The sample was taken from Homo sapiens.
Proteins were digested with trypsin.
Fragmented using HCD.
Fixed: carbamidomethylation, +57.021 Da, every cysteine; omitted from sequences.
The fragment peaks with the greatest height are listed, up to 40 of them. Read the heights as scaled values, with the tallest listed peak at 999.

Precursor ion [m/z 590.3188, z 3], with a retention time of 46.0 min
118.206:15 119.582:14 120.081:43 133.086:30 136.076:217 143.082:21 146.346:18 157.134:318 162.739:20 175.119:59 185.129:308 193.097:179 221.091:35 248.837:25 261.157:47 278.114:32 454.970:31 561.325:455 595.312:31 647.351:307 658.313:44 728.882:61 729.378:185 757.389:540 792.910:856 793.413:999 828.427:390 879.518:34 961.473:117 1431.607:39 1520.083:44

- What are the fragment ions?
  793.413 y15^2+ iso1, 792.910 y15^2+, 757.389 y14^2+, 561.325 y10^2+, 828.427 y16^2+, 157.134 a2, 185.129 b2, 647.351 y12^2+, 136.076 Y immonium, 193.097 int. GY-CO, 728.882 y13^2+, 175.119 y1, 120.081 F immonium, 221.091 int. GY, 278.114 int. GYG, 595.312 y5, 143.082 int. AA

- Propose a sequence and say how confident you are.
  LAAGYGDGSLRIFSVSR
Estimated probability: 99%
Runners-up: none close

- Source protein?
  WD repeat-containing protein 90 (WDR90, Q96KV7), residues 1498 to 1514.

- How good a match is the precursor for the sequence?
  Theoretical m/z = 590.3162, thus error = +4.4 ppm.

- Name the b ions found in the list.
  b2.